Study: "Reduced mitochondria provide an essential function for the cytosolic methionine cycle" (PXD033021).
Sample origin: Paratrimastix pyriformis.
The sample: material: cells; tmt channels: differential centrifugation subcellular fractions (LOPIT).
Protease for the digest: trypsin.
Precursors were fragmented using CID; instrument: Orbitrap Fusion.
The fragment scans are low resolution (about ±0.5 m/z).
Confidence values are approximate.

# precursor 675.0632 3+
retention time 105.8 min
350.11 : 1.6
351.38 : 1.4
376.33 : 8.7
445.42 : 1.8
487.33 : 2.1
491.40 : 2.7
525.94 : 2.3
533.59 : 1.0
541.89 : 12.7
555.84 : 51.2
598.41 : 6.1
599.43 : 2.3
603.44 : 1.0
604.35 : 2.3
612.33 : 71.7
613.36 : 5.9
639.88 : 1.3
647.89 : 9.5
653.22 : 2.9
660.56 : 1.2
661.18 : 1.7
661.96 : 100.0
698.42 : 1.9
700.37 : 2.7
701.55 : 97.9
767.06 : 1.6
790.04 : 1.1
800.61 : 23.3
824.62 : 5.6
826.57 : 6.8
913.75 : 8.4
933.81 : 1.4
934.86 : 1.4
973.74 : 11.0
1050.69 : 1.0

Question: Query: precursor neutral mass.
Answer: Multiplying (m/z − 1.00728) by 3 gives a neutral mass of 2022.168 Da.

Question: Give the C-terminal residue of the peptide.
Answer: Lysine, i.e. K.

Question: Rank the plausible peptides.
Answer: [+229.1629]-NTPGVQFHLVPIDK[+229.1629]
Confidence in the match: 0.99
Close rivals: none in contention

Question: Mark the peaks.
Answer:
y(1): 376.33
b(7)^2+: 487.33
y(2): 491.40
y(7)^2+: 525.94
b(8)^2+: 555.84
y(3): 604.35
b(9)^2+: 612.33
b(10)^2+: 661.96
y(4): 701.55
y(5): 800.61
b(13)^2+: 824.62
b(6): 826.57
y(6): 913.75
b(7): 973.74

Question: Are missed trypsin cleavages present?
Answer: It has none.